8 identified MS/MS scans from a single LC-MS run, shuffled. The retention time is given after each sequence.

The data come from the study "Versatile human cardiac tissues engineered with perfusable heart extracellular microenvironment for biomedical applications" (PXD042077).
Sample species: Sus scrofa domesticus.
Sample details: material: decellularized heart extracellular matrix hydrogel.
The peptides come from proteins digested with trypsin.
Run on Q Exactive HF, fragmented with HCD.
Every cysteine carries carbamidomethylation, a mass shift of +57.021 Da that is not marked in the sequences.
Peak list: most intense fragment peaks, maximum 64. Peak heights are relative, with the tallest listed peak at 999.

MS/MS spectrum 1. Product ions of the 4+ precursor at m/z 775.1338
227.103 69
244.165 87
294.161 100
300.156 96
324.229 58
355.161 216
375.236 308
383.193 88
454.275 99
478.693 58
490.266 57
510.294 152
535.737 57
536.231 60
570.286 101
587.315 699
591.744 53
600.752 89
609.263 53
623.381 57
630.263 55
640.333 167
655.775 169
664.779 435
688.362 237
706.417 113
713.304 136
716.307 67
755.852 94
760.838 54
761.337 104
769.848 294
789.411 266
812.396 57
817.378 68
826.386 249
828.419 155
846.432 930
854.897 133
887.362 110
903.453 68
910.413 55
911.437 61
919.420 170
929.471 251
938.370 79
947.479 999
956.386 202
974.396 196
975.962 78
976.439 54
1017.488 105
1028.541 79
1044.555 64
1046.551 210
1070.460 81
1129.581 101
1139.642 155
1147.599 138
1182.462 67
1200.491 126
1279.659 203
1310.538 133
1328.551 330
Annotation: 227.103 is int(EP), 294.161 is y5(2+), 300.156 is int(LGE), 324.229 is int(PLL), 355.161 is int(PEQ), 375.236 is y3, 478.693 is b8-H2O(2+), 490.266 is y4, 510.294 is int(PLLGE), 536.231 is b9(2+), 570.286 is y5-NH3, 587.315 is y5, 591.744 is b10-H2O(2+), 600.752 is b10(2+), 623.381 is int(PLLGEL), 630.263 is b5, 655.775 is b11-H2O(2+), 664.779 is b11(2+), 688.362 is y6, 713.304 is b12(2+), 716.307 is int(PHHQES), 760.838 is b13-H2O(2+), 761.337 is b13-NH3(2+), 769.848 is b13(2+), 789.411 is y7, 817.378 is b14-H2O(2+), 826.386 is b14(2+), 828.419 is y8-H2O, 846.432 is y8, 854.897 is b15(2+), 887.362 is b7, 910.413 is b16-H2O(2+), 919.420 is b16(2+), 929.471 is y9-H2O, 947.479 is y9, 956.386 is b8-H2O, 974.396 is b8, 975.962 is b17(2+), 1017.488 is b18-H2O(2+), 1028.541 is y10-H2O, 1046.551 is y10, 1129.581 is y11-H2O, 1147.599 is y11, 1200.491 is b10, 1310.538 is b11-H2O, 1328.551 is b11
Peptide call: EEPHHQESPEQPLLGELTVTGTTPDSLR, 99%
Elution time: 38.2 minutes

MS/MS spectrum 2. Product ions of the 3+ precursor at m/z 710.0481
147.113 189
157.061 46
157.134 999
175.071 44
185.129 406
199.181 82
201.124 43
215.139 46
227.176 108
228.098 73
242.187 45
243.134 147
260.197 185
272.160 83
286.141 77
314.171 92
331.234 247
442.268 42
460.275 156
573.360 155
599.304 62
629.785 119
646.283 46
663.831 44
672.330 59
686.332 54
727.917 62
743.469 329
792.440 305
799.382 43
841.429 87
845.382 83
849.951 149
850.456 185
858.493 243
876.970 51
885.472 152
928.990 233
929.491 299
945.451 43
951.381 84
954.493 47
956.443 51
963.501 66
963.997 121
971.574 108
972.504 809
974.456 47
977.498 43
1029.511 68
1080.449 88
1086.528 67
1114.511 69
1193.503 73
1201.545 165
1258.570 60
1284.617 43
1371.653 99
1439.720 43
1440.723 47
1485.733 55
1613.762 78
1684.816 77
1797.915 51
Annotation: 147.113 is y1, 157.061 is int(SS-H2O), 157.134 is a2, 175.071 is int(SS), 185.129 is b2, 199.181 is int(LL-CO), 201.124 is int(LS), 215.139 is int(LE-CO), 227.176 is int(LL), 242.187 is y2-H2O, 243.134 is int(LE), 260.197 is y2, 272.160 is b3, 286.141 is int(LDG), 314.171 is int(LEA), 331.234 is y3, 442.268 is y4-H2O, 460.275 is y4, 573.360 is y5, 727.917 is y13(2+), 743.469 is y7, 792.440 is y14(2+), 841.429 is y15-NH3(2+), 849.951 is y15(2+), 850.456 is y15(2+) M+1, 858.493 is y8, 876.970 is y16-NH3(2+), 885.472 is y16(2+), 928.990 is y17(2+), 929.491 is y17(2+) M+1, 963.501 is y18-H2O(2+), 963.997 is y18-NH3(2+), 971.574 is y9, 972.504 is y18(2+), 1029.511 is b10, 1797.915 is b17
Peptide call: ALSSADERAQQLDGLLEALK, 99%
Elution time: 42.2 minutes

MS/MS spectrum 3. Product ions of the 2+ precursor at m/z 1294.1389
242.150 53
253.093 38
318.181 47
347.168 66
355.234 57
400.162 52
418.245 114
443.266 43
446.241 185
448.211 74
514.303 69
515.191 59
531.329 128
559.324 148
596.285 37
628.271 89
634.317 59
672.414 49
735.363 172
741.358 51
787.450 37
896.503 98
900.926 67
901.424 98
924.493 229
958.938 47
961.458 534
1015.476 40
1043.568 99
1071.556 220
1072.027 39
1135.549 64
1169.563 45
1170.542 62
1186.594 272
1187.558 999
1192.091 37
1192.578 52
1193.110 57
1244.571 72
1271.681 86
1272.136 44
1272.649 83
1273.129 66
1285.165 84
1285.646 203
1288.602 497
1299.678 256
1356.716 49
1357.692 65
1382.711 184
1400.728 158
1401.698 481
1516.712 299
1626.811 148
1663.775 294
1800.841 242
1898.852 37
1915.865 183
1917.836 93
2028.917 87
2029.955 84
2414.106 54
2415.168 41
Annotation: 242.150 is int(LGA), 253.093 is int(DH), 318.181 is b3, 347.168 is y3, 355.234 is int(LGAL), 400.162 is int(DHF), 418.245 is a5, 446.241 is b5, 448.211 is y4, 515.191 is int(DHFD), 531.329 is a6, 559.324 is b6, 634.317 is y6, 672.414 is b7, 735.363 is y7, 787.450 is b8, 896.503 is a9, 900.926 is y16(2+), 901.424 is y16(2+) M+1, 924.493 is b9, 961.458 is y9, 1043.568 is a10, 1071.556 is b10, 1135.549 is y21(2+), 1169.563 is y11-H2O, 1170.542 is y11-NH3, 1186.594 is b11, 1187.558 is y11, 1192.091 is y22(2+), 1271.681 is a12, 1285.646 is prec-NH3(2+), 1288.602 is y12, 1299.678 is b12, 1382.711 is b13-H2O, 1400.728 is b13, 1401.698 is y13, 1516.712 is y14, 1626.811 is b15, 1663.775 is y15, 1800.841 is y16, 1898.852 is y17-NH3, 1915.865 is y17, 2028.917 is y18
Peptide call: GFLGALLDHFDITPEPETSVTGDR, 99%
Elution time: 47.1 minutes

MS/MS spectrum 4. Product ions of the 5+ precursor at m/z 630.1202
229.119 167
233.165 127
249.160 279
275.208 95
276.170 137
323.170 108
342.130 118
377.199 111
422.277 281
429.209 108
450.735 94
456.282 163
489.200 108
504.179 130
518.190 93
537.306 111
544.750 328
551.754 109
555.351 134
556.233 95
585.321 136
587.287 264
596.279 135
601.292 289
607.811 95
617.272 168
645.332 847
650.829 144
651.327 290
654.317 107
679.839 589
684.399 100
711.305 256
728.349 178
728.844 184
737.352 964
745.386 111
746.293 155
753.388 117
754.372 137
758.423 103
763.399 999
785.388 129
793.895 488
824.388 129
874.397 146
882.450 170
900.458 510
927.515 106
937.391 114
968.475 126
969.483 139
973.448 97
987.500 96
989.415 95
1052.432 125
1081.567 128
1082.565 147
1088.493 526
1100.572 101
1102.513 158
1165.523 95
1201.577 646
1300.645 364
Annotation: 229.119 is int(DL), 275.208 is y2, 276.170 is int(FK), 342.130 is int(PED), 422.277 is y3, 450.735 is y7(2+), 456.282 is int(KVDL), 489.200 is int(PEDF), 504.179 is b4, 518.190 is int(DCEI), 537.306 is y4, 544.750 is b9(2+), 601.292 is b10(2+), 607.811 is y10(2+), 650.829 is b11(2+), 651.327 is y11(2+), 679.839 is y12(2+), 728.349 is y13-H2O(2+), 728.844 is y13-NH3(2+), 737.352 is y13(2+), 745.386 is y6-H2O, 763.399 is y6, 785.388 is y14-NH3(2+), 793.895 is y14(2+), 874.397 is b7, 882.450 is y7-H2O, 900.458 is y7, 1082.565 is y9-H2O, 1088.493 is b9, 1100.572 is y9, 1201.577 is b10, 1300.645 is b11
Peptide call: VDCEIEKVDLVFLLDGSNSIHPEDFKK, 99%
Elution time: 42.0 minutes

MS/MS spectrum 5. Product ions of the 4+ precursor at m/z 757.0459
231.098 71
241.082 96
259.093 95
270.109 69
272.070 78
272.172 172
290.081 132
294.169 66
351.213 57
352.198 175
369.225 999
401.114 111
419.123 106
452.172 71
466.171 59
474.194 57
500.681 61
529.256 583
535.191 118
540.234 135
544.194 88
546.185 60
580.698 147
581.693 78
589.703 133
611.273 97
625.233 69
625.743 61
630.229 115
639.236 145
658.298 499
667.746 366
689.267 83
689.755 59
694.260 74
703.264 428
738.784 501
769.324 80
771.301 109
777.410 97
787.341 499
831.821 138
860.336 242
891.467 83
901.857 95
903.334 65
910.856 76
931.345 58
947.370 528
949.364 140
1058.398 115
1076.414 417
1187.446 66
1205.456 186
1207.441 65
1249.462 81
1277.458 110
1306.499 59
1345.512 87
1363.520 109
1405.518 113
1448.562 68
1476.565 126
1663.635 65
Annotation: 231.098 is int(TE), 241.082 is int(EE-H2O), 259.093 is int(EE), 272.070 is int(EC-H2O), 272.172 is y2, 290.081 is int(EC), 294.169 is b2, 351.213 is y3-H2O, 352.198 is y3-NH3, 369.225 is y3, 401.114 is int(EEC-H2O), 419.123 is int(EEC), 466.171 is b7(2+), 474.194 is y7(2+), 529.256 is y4, 540.234 is b4, 546.185 is b8(2+), 580.698 is b9-H2O(2+), 589.703 is b9(2+), 611.273 is b5, 630.229 is b10-H2O(2+), 639.236 is b10(2+), 658.298 is y5, 667.746 is b11(2+), 694.260 is b12-H2O(2+), 703.264 is b12(2+), 738.784 is b13(2+), 769.324 is y6-H2O, 771.301 is b6, 787.341 is y6, 831.821 is b14(2+), 860.336 is b15(2+), 901.857 is b16-H2O(2+), 910.856 is b16(2+), 947.370 is y7, 1058.398 is y8-H2O, 1076.414 is y8, 1187.446 is y9-H2O, 1205.456 is y9, 1249.462 is a10, 1277.458 is b10, 1306.499 is y10, 1345.512 is y11-H2O, 1363.520 is y11, 1405.518 is b12, 1448.562 is a13, 1476.565 is b13
Peptide call: HRMDACCCSVGAAWGTEECEECPPR, 99%
Elution time: 31.9 minutes

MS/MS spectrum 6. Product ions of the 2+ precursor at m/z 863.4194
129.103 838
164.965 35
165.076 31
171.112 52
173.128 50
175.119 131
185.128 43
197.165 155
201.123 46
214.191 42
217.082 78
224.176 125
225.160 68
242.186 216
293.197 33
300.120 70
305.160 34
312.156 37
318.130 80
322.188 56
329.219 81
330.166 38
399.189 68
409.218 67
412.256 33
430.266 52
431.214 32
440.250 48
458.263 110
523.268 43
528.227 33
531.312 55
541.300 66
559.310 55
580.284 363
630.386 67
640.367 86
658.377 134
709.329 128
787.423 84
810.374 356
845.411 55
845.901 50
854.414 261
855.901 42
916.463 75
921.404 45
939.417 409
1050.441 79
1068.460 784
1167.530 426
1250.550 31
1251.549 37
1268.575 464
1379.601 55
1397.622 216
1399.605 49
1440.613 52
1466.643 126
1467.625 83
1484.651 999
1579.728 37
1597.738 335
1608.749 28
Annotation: 173.128 is int(LS-CO), 175.119 is y1, 201.123 is int(LS), 214.191 is a2, 217.082 is int(SE), 224.176 is b2-H2O, 225.160 is b2-NH3, 242.186 is b2, 300.120 is int(SET-H2O), 305.160 is y2-NH3, 312.156 is int(LSE-H2O), 318.130 is int(SET), 322.188 is y2, 329.219 is b3, 330.166 is int(LSE), 409.218 is y3, 430.266 is a4, 431.214 is int(LSET), 440.250 is b4-H2O, 458.263 is b4, 523.268 is y4, 531.312 is a5, 541.300 is b5-H2O, 559.310 is b5, 580.284 is y5, 630.386 is a6, 640.367 is b6-H2O, 658.377 is b6, 709.329 is y6, 787.423 is b7, 810.374 is y7, 854.414 is prec-H2O(2+), 916.463 is b8, 921.404 is y8-H2O, 939.417 is y8, 1050.441 is y9-H2O, 1068.460 is y9, 1167.530 is y10, 1251.549 is y11-NH3, 1268.575 is y11, 1379.601 is y12-H2O, 1397.622 is y12, 1466.643 is y13-H2O, 1467.625 is y13-NH3, 1484.651 is y13, 1579.728 is y14-H2O, 1597.738 is y14
Peptide call: KLSETVEETEGNSFR, 99%
Elution time: 30.5 minutes

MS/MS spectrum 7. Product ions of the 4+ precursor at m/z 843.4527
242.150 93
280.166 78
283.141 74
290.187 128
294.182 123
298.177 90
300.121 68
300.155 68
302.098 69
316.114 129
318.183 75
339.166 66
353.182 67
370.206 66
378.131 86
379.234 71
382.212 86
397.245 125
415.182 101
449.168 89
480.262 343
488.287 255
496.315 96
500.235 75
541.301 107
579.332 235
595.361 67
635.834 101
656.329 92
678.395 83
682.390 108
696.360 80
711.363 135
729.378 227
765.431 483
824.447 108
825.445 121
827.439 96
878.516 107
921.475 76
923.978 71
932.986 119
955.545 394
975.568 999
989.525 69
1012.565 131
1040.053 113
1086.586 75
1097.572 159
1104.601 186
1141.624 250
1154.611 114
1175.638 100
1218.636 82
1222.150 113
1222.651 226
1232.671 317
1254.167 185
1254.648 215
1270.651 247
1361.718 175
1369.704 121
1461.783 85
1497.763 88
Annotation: 242.150 is int(QL), 280.166 is int(PIS-H2O), 294.182 is y2, 298.177 is int(PIS), 300.121 is int(PSD), 300.155 is int(IGE), 316.114 is int(GEE), 370.206 is int(QLQ), 397.245 is int(PISV), 415.182 is int(GEEV), 480.262 is y3, 488.287 is y8(2+), 496.315 is int(PISVV), 500.235 is int(PSDIS), 541.301 is b5, 579.332 is y4, 635.834 is b12(2+), 678.395 is y5, 682.390 is int(PISVVW), 711.363 is b7-H2O, 729.378 is b7, 765.431 is y6, 824.447 is b8-H2O, 825.445 is b8-NH3, 878.516 is y7, 955.545 is b9, 975.568 is y8, 1012.565 is b10, 1086.586 is y9-H2O, 1104.601 is y9, 1141.624 is b11, 1175.638 is y10, 1232.671 is y11, 1270.651 is b12, 1361.718 is y12, 1369.704 is b13, 1497.763 is b14
Peptide call: KPSDISTIIGEEVQLQATVEGAEPISVVWFK, 99%
Elution time: 49.8 minutes

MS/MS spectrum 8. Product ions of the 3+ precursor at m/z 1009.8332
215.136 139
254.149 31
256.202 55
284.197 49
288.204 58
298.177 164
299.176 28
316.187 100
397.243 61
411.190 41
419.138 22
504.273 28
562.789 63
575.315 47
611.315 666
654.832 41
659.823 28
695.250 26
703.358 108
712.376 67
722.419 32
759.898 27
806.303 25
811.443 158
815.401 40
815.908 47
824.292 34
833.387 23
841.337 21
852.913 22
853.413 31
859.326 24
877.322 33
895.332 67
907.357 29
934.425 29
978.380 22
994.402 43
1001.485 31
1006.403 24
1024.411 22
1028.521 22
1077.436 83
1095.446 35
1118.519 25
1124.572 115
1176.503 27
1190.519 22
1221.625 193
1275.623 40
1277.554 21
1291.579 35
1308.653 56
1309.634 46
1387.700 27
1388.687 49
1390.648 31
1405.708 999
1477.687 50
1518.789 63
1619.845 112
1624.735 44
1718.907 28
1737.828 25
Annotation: 288.204 is y2, 298.177 is b3-H2O, 316.187 is b3, 397.243 is b4-H2O, 411.190 is int(PPTD), 419.138 is int(STDD), 504.273 is y4, 562.789 is y10(2+), 575.315 is y5, 611.315 is y11(2+), 654.832 is y12(2+), 703.358 is y13(2+), 712.376 is y6, 759.898 is y14(2+), 811.443 is y7, 833.387 is b8, 1124.572 is y10, 1221.625 is y11, 1291.579 is b12-H2O, 1308.653 is y12, 1387.700 is y13-H2O, 1388.687 is y13-NH3, 1390.648 is b13-H2O, 1405.708 is y13, 1518.789 is y14, 1619.845 is y15, 1718.907 is y16
Peptide call: TITVSTDDFEEAVTIPSPPTDVHASEIR, 99%
Elution time: 41.2 minutes